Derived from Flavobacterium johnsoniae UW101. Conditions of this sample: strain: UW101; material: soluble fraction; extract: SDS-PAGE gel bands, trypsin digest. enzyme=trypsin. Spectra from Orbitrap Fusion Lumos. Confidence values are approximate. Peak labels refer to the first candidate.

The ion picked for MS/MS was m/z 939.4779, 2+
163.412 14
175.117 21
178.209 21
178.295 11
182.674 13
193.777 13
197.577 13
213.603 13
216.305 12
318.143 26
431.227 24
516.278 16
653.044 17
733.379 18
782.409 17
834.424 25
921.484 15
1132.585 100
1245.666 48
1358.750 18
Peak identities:
175.117: y1
733.379: y5
834.424: y6
1132.585: y9
1245.666: y10
1358.750: y11
318.143: internal PGY
431.227: internal PGYL
Candidates, best first:
1. DSPGYLLGQLTMLWQR: 90%
Modified residues: none
Molecular formula: C85H132N22O24S
Calculated mass: 1876.9506 Da
Precursor error: -5.0 ppm
Bond coverage: 6 of 15
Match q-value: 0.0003
Neutral mass: 1876.941 Da
Residues whose order the peaks leave open: D1-Y5, G8-L10, M12-Q15